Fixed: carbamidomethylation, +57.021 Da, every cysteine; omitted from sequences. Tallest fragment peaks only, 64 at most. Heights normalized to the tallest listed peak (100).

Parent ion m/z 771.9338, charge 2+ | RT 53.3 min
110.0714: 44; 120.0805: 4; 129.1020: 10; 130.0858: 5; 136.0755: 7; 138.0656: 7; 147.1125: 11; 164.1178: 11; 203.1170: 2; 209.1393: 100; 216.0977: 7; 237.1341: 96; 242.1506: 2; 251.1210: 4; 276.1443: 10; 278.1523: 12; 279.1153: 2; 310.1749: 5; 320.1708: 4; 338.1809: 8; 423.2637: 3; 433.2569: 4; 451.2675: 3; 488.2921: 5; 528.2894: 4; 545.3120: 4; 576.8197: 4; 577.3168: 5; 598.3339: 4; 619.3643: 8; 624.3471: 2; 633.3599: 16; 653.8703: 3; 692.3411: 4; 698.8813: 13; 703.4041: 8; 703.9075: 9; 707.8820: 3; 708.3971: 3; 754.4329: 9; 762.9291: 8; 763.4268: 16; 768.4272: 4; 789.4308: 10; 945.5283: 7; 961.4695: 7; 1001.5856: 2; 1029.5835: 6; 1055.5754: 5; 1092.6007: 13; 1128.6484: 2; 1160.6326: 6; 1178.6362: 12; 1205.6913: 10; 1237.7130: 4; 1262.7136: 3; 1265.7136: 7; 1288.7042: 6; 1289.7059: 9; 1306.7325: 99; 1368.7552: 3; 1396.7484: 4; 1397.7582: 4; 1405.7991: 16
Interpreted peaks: 147.1125 -> y1 +K; 278.1523 -> y2 +M; 488.2921 -> y4 +PL; 545.3120 -> y5 +G; 789.4308 -> y7 +PF; 945.5283 -> y8 +R; 1092.6007 -> y9 +F; 1205.6913 -> y10 +L; 1306.7325 -> y11 +T; 653.8703 -> y11²⁺; 1405.7991 -> y12 +V; 703.4041 -> y12²⁺; 237.1341 -> b2 +HV; 338.1809 -> b3 +T; 451.2675 -> b4 +L; 598.3339 -> b5 +F; 754.4329 -> b6 +R; 1055.5754 -> b9 +PFG; 528.2894 -> b9²⁺; 576.8197 -> b10²⁺ +P; 1265.7136 -> b11 +L; 633.3599 -> b11²⁺; 1396.7484 -> b12 +M; 698.8813 -> b12²⁺; 129.1020 -> y1-H2O; 130.0858 -> y1-NH3; 1289.7059 -> y11-NH3; 320.1708 -> b3-H2O; 433.2569 -> b4-H2O; 209.1393 -> a2; 1237.7130 -> a11; 1368.7552 -> a12; 762.9291 -> prec-H2O²⁺; 763.4268 -> prec-NH3²⁺; 110.0714 -> immonium H; 120.0805 -> immonium F; 577.3168 -> b10²⁺ iso1; 703.9075 -> y12²⁺ iso1; 1397.7582 -> b12 iso1
Candidates:
* HVTLFRPFGPLMK, very high
PTMs: none
Elemental formula: C74H115N19O15S
Calculated monoisotopic mass: 1541.8541 Da
Error: -0.7 ppm
Share of listed intensity explained: 83%
Bond coverage: 11 of 12
Order taken from the database: P7-F8

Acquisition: Derived from Homo sapiens. The digestion used trypsin. Fragmentation: HCD.